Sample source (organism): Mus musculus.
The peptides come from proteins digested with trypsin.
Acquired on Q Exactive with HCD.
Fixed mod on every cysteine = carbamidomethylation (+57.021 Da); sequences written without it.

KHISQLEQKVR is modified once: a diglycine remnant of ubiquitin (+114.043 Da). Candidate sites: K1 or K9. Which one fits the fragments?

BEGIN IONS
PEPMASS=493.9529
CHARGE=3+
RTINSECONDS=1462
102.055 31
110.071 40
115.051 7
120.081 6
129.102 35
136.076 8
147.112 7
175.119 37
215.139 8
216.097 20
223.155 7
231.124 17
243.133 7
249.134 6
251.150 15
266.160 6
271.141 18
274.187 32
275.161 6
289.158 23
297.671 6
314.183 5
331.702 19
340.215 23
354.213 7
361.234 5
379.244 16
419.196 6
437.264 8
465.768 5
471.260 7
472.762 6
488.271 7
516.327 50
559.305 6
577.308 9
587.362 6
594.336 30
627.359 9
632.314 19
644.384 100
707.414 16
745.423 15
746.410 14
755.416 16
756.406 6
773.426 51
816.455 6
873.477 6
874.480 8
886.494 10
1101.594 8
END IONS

The site is K9, that is, KHISQLEQK(+114.04)VR. The modification must be on K9, not on K1, to fit y_3 at 516.327, y_4 at 644.384 and y_5 at 773.426.

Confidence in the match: very high
Matched peaks:
m/z 175.12: y_1
m/z 274.19: y_2
m/z 516.33: y_3
m/z 644.38: y_4
m/z 773.43: y_5
m/z 1101.59: y_8
m/z 266.16: b_2
m/z 379.24: b_3
m/z 594.34: b_5
m/z 297.67: b_5^2+
m/z 707.41: b_6
m/z 354.21: b_6^2+
m/z 627.36: y_4-NH3
m/z 314.18: y_4-NH3^2+
m/z 755.42: y_5-H2O
m/z 756.41: y_5-NH3
m/z 249.13: b_2-NH3
m/z 361.23: b_3-H2O
m/z 577.31: b_5-NH3
m/z 289.16: b_5-NH3^2+
m/z 488.27: prec-NH3^3+
m/z 215.14: int(LE-CO)
m/z 216.10: int(SQ)
m/z 223.16: int(HI-CO)
m/z 243.13: int(LE)
m/z 251.15: int(HI)
m/z 102.06: Imm-E
m/z 110.07: Imm-H